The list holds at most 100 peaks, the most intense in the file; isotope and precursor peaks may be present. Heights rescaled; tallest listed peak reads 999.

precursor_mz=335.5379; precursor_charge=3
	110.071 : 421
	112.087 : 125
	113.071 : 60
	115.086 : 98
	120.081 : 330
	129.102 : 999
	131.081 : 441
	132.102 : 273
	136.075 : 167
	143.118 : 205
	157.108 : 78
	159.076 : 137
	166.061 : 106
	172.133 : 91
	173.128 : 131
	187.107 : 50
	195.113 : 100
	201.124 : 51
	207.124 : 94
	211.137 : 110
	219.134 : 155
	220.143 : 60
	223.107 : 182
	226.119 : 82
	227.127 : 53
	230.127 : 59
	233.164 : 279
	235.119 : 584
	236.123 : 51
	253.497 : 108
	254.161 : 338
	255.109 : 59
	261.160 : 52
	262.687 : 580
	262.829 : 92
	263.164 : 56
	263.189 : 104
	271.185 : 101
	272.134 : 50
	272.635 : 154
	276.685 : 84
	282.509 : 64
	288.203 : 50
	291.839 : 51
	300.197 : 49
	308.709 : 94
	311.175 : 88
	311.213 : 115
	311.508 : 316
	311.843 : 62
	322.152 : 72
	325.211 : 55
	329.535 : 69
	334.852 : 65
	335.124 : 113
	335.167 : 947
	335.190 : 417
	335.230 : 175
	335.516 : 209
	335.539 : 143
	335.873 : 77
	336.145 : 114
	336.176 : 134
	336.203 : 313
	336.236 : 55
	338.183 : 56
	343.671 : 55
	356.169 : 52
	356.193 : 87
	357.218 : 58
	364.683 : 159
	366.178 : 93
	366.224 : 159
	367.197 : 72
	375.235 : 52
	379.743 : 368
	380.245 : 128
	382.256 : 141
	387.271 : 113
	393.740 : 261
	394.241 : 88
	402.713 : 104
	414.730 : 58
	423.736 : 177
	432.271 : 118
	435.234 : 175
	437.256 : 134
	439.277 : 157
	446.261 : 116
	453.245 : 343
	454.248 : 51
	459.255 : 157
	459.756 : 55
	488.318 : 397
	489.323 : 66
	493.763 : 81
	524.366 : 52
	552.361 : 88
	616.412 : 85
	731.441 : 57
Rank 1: RPKGLPHSL
Match confidence: high
PTMs: none; Elemental formula: C45H77N15O11; Precursor error: -0.8 ppm; Matched intensity: 24%; Backbone bonds with an ion: 7 of 8; Protein: T-cell differentiation antigen CD6 (CD6, P30203); Position in protein: 314-322; Protein's organism: Homo sapiens; Measured neutral mass: 1003.592 Da; Order taken from the database: R1-P2
Ions assigned:
| m/z | ion |
|---|---|
| 132.10 | y1 |
| 219.13 | y2 |
| 356.19 | y3 |
| 453.25 | y4 |
| 227.13 | y4^2+ |
| 254.16 | b2 |
| 382.26 | b3 |
| 439.28 | b4 |
| 220.14 | b4^2+ |
| 552.36 | b5 |
| 276.69 | b5^2+ |
| 325.21 | b6^2+ |
| 393.74 | b7^2+ |
| 437.26 | b8^2+ |
| 201.12 | y2-18 |
| 338.18 | y3-18 |
| 435.23 | y4-18 |
| 211.14 | b4-18^2+ |
| 524.37 | a5 |
| 329.54 | precursor-18^3+ |
| 335.54 | precursor^3+ |
| 322.15 | internal PHS |
| 110.07 | imm(H) |
| 112.09 | imm(R-17) |
| 335.87 | precursor^3+ M+1 |
| 394.24 | b7^2+ M+1 |
| 454.25 | y4 M+1 |

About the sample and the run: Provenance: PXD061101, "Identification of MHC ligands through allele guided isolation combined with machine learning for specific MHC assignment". Sample source (organism): Homo sapiens. Conditions of this sample: strain: LP-1; material: cell line MHC class I immunopeptides; extract: sequential acetonitrile elution (mix). The peptides were not produced by a protease digestion step. The peptide ions were fragmented by HCD; the mass spectrometer was Q Exactive.